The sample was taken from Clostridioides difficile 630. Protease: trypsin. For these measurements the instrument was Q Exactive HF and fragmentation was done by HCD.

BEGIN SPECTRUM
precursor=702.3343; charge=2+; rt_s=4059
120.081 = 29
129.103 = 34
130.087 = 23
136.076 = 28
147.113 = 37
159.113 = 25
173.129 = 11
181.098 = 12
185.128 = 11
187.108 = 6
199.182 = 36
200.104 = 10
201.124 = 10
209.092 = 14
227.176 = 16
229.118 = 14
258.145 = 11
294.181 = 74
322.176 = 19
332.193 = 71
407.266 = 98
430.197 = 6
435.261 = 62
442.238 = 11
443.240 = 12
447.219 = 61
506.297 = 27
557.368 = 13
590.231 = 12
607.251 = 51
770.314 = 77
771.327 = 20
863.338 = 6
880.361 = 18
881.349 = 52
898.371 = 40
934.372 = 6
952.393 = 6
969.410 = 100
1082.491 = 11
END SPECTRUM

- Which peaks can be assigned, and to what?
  {"y1 +K": 147.113, "y3 +GQ": 332.193, "y4 +D": 447.219, "y5 +C[Carbamidomethyl]": 607.251, "y6 +Y": 770.314, "y7 +Q": 898.371, "y8 +A": 969.410, "y9 +L": 1082.491, "b2 +[Gln->pyro-Glu]-QP": 209.092, "b3 +L": 322.176, "b4 +L": 435.261, "b5 +A": 506.297, "y1-H2O": 129.103, "y1-NH3": 130.087, "y2-NH3": 258.145, "y4-NH3": 430.197, "y7-H2O": 880.361, "y7-NH3": 881.349, "a2": 181.098, "a3": 294.181, "a4": 407.266, "LA internal": 185.128, "LL-CO internal": 199.182, "AQ internal": 200.104, "LL internal": 227.176, "imm Y": 136.076}

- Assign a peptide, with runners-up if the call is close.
  [Gln->pyro-Glu]-QPLLAQYC[Carbamidomethyl]DGQK
Posterior probability: 99%

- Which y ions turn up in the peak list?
  y1, y3, y4, y5, y6, y7, y8 and y9.